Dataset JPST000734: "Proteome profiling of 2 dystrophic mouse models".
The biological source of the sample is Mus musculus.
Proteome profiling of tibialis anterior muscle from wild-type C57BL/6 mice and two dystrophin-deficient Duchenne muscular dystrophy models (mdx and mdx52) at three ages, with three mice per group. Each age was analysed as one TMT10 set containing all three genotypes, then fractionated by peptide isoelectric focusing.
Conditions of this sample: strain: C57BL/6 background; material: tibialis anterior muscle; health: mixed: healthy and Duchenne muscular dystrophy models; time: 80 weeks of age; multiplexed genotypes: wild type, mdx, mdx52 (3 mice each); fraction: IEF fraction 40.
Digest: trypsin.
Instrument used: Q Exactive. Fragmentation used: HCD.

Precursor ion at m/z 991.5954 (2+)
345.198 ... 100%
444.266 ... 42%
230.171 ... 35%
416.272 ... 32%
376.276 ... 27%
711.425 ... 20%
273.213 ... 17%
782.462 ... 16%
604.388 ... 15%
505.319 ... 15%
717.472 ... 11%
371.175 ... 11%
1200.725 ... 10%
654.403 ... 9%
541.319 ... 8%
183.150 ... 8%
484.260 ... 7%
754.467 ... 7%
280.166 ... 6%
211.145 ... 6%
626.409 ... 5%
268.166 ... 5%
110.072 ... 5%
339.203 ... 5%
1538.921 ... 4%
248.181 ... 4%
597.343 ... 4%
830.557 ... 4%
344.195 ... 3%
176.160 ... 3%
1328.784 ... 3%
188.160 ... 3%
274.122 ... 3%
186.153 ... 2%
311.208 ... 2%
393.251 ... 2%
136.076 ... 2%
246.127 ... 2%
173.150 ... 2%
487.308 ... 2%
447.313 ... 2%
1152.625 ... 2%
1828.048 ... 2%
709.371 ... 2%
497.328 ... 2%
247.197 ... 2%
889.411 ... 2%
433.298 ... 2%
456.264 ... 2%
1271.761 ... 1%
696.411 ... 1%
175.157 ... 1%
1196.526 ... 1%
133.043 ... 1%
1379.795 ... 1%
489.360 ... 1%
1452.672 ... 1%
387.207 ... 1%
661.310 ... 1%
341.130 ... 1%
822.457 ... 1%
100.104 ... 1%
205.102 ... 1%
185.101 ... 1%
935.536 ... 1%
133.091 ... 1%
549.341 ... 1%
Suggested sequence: (tmt)-DVPLGAPLC(cam)IIVEK(tmt), probability 99%
PTMs: a TMT 6/10/11-plex tag on the N-terminus, carbamidomethylation on C9 and a TMT 6/10/11-plex tag on K14
Calculated mass: 1981.1688 Da
Explained intensity: 84%
Bond coverage: 11 of 13
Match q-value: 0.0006
From protein: Dihydrolipoyllysine-residue acetyltransferase component of pyruvate dehydrogenase complex, mitochondrial (Dlat, Q8BMF4)
Organism: Mus musculus
Stretches of unproven order: P7-C9
Peaks accounted for: 345.198 b1, 444.266 b2, 230.171 tag ion, 416.272 a2, 376.276 y1, 711.425 b5, 782.462 b6, 604.388 y3, 505.319 y2, 717.472 y4, 371.175 internal-PLC(cam), 1200.725 y8, 654.403 b4, 541.319 b3, 183.150 internal-PL-CO, 484.260 internal-PLC(cam)I, 754.467 a6, 211.145 internal-PL, 626.409 a4, 268.166 internal-PLG, 339.203 internal-PLGA, 1538.921 y12, 597.343 internal-PLC(cam)II, 830.557 y5, 1328.784 y10, 274.122 internal-LC(cam), 246.127 internal-LC(cam)-CO, 487.308 y2-H2O, 1152.625 b9, 1271.761 y9, 696.411 internal-PLC(cam)IIV, 133.043 imm. C(cam), 387.207 internal-LC(cam)I, 549.341 internal-PLGAPL